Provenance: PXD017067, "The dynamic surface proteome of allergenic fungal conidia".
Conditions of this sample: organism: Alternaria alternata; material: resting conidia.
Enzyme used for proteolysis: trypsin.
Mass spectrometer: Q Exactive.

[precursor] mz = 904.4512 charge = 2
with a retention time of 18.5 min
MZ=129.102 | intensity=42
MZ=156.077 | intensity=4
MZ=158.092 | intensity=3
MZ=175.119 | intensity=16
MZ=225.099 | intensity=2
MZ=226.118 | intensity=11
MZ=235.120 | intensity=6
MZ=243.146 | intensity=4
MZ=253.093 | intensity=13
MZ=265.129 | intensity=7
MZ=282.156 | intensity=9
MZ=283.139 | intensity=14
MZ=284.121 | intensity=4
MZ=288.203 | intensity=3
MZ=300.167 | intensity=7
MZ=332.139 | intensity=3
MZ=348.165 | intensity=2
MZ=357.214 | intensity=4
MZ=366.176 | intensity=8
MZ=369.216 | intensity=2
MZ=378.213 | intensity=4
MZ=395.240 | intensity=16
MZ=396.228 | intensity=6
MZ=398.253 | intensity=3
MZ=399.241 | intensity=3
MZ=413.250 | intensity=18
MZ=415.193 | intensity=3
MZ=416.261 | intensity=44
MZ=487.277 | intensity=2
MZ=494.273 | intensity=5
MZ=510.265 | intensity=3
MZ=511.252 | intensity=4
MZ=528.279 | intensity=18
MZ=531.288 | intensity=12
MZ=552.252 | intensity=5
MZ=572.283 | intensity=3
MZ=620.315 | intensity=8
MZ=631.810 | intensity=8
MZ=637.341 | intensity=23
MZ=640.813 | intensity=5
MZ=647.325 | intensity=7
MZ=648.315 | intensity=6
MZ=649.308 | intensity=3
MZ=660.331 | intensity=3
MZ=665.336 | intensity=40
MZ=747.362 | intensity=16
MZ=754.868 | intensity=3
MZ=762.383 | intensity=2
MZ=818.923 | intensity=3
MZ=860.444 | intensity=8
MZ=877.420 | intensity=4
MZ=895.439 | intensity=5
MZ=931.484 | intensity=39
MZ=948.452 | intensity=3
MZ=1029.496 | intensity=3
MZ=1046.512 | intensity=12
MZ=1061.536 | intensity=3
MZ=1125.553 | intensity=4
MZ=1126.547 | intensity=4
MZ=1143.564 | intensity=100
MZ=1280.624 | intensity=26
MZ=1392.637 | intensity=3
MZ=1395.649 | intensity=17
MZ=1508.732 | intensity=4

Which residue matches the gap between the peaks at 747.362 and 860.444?
The spacing comes out at 113.082. That corresponds to leucine or isoleucine (L/I), residue mass 113.084.

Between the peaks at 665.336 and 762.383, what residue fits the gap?
The residue mass of proline (P) is 97.053, which matches the gap of 97.047.

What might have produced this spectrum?
GNKIDHPDAISEDQLR [99%]

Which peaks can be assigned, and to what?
{"y10": 1143.56, "y3": 416.26, "b6": 665.34, "y8": 931.48, "y11": 1280.62, "a6": 637.34, "b4": 413.25, "b5": 528.28, "y12": 1395.65, "y1": 175.12, "y6": 747.36, "b4-H2O": 395.24, "b3-NH3": 283.14, "internal DH": 253.09, "y4": 531.29, "y9": 1046.51, "b3-H2O": 282.16, "internal IDH": 366.18, "y11-H2O++": 631.81, "y7": 860.44, "b3": 300.17, "b6-H2O": 647.33, "b4-NH3": 396.23, "b6-NH3": 648.32, "internal HP": 235.12, "p-H2O++": 895.44, "internal KIDH": 494.27, "y11++": 640.81, "b5-NH3": 511.25, "y10-NH3": 1126.55, "internal NK": 243.15, "internal KID": 357.21, "y13": 1508.73, "b8": 877.42, "y10-H2O": 1125.55, "b13": 1392.64, "y5": 660.33, "y13++": 754.87, "y1-NH3": 158.09, "y14++": 818.92, "b10": 1061.54, "y2": 288.20, "y3-H2O": 398.25, "b5-H2O": 510.27, "y10++": 572.28, "b9": 948.45, "internal DH-CO": 225.10, "b7": 762.38}

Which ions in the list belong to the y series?
y1, y2, y3, y4, y5, y6, y7, y8, y9, y10, y11, y12, y13 and y14.

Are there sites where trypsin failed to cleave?
Cleavage was missed after K3, for a total of 1.

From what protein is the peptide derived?
Small COPII coat GTPase SAR1 (CC77DRAFT_1016296, A0A177E0P9, Alternaria alternata), residues 128 to 143 (shared; other genes: 1).